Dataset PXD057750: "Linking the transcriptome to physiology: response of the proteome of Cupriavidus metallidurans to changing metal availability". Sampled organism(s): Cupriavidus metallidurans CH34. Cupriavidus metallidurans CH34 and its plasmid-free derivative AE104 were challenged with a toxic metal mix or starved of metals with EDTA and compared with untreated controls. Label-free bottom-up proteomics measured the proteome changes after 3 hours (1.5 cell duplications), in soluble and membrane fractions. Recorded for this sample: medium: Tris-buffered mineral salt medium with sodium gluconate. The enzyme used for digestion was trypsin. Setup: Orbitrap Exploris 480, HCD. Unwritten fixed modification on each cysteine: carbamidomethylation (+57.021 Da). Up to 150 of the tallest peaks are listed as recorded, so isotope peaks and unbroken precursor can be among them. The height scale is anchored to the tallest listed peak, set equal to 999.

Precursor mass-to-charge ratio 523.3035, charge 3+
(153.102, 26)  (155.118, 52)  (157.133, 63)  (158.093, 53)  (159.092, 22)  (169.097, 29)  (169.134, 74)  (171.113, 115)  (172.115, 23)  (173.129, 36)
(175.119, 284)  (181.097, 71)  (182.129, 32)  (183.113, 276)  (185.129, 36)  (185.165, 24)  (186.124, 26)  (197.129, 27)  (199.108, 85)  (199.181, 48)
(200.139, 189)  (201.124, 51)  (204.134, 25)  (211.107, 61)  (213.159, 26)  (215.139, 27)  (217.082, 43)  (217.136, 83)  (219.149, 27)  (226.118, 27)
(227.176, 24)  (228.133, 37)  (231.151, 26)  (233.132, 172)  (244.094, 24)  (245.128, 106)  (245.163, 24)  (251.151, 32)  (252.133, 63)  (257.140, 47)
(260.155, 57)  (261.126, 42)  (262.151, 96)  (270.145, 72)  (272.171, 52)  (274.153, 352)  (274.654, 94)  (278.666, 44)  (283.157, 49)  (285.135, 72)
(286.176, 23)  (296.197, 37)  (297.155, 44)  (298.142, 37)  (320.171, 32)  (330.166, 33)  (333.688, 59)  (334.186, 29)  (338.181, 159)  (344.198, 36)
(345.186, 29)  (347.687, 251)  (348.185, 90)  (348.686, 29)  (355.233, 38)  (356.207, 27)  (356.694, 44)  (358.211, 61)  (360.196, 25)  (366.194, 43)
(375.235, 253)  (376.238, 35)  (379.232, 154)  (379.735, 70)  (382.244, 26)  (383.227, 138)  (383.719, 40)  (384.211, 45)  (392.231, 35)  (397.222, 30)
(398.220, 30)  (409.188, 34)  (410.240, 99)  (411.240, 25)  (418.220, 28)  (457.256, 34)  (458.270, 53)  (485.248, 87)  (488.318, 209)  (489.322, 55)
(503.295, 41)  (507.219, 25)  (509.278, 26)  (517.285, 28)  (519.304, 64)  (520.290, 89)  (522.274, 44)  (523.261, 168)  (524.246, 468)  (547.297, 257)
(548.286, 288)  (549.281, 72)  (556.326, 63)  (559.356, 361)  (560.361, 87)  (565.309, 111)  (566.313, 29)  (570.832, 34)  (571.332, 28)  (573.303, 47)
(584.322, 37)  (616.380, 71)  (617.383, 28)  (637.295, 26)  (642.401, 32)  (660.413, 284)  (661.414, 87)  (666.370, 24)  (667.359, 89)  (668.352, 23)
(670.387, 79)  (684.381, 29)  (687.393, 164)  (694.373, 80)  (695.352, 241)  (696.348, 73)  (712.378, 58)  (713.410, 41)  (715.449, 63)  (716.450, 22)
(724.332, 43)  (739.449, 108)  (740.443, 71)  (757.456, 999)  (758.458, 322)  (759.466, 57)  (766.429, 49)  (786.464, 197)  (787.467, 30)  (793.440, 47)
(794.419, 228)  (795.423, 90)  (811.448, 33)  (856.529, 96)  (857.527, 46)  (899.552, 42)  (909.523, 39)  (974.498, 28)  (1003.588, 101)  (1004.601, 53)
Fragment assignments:
* 175.119 = y1
* 262.151 = y2
* 375.235 = y3
* 488.318 = y4
* 559.356 = y5
* 660.413 = y6
* 757.456 = y7
* 379.232 = y7++
* 856.529 = y8
* 1003.588 = y9
* 570.832 = y10++
* 228.133 = b2
* 565.309 = b5
* 283.157 = b5++
* 712.378 = b6
* 356.694 = b6++
* 811.448 = b7
* 158.093 = y1-NH3
* 245.128 = y2-NH3
* 358.211 = y3-NH3
* 642.401 = y6-H2O
* 739.449 = y7-H2O
* 211.107 = b2-NH3
* 297.155 = b3-H2O
* 298.142 = b3-NH3
* 410.240 = b4-H2O
* 547.297 = b5-H2O
* 548.286 = b5-NH3
* 274.153 = b5-H2O++
* 694.373 = b6-H2O
* 695.352 = b6-NH3
* 347.687 = b6-H2O++
* 793.440 = b7-H2O
* 794.419 = b7-NH3
* 397.222 = b7-H2O++
* 200.139 = a2
* 684.381 = a6
* 157.133 = internal-AI-CO
* 169.134 = internal-VP-CO
* 171.113 = internal-PT-CO
* 173.129 = internal-SL-CO
* 181.097 = internal-PT-H2O
* 183.113 = internal-SL-H2O
* 185.129 = internal-AI
* 197.129 = internal-VP
* 199.108 = internal-PT
* 199.181 = internal-IL-CO
* 201.124 = internal-SL
* 227.176 = internal-IL
* 251.151 = internal-LH
* 252.133 = internal-PTA-H2O
* 257.140 = internal-HF-CO
* 270.145 = internal-PTA
* 285.135 = internal-HF
* 286.176 = internal-TAI
* 320.171 = internal-SLH-H2O
* 338.181 = internal-SLH
* 344.198 = internal-FVP
* 383.227 = internal-PTAI
* 398.220 = internal-LHF
* 485.248 = internal-SLHF
* 172.115 = internal-PT-CO M+1
* 274.654 = b5-H2O++ M+1
* 376.238 = y3 M+1
* 379.735 = y7++ M+1
* 411.240 = b4-H2O M+1
* 489.322 = y4 M+1
* 560.361 = y5 M+1
* 566.313 = b5 M+1
* 571.332 = y10++ M+1
* 661.414 = y6 M+1
* 758.458 = y7 M+1
* 759.466 = y7 M+2
* 795.423 = b7-NH3 M+1
* 857.527 = y8 M+1
Proposed peptide: QVSLHFVPTAILSR, near certain
Formula: C72H118N20O19 | Calculated mass: 1566.8882 Da | Share of listed intensity explained: 68% | Cleavages seen: 11 of 13 | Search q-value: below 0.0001 | From protein: Molybdopterin adenylyltransferase (mogA, Q1LK77) | Residues: 120-133